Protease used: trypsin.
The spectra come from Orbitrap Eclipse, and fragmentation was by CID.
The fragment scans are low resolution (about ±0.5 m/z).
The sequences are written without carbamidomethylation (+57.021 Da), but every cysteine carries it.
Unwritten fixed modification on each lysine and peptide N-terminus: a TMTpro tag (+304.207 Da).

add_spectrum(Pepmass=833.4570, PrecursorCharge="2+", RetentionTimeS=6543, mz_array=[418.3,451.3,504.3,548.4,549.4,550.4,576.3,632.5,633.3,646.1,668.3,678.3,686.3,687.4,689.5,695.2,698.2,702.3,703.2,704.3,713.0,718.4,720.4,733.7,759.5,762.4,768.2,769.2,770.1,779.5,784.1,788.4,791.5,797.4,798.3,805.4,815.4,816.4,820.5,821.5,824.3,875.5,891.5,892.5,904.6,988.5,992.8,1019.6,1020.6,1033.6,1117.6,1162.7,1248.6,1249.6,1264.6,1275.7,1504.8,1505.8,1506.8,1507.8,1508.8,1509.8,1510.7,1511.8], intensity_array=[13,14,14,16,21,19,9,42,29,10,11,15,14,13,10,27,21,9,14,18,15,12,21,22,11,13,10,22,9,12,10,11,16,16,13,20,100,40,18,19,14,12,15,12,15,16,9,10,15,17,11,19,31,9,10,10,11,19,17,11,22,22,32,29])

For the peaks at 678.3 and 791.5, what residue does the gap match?
The interval measures 113.2 and matches leucine or isoleucine (L/I), residue mass 113.1.

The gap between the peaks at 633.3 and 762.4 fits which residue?
The gap amounts to 129.1; the matching residue is glutamate (E) at residue mass 129.0.

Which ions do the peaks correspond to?
504.3 = y4 | 633.3 = y5 | 762.4 = y6 | 875.5 = y7 | 988.5 = y8 | 1117.6 = y9 | 1248.6 = y10 | 418.3 = b1 | 549.4 = b2 | 678.3 = b3 | 791.5 = b4 | 904.6 = b5 | 1033.6 = b6 | 1162.7 = b7 | 1275.7 = b8 | 824.3 = precursor-H2O++ | 1249.6 = y10 isotope

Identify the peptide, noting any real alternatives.
  LMELLEEISER (high)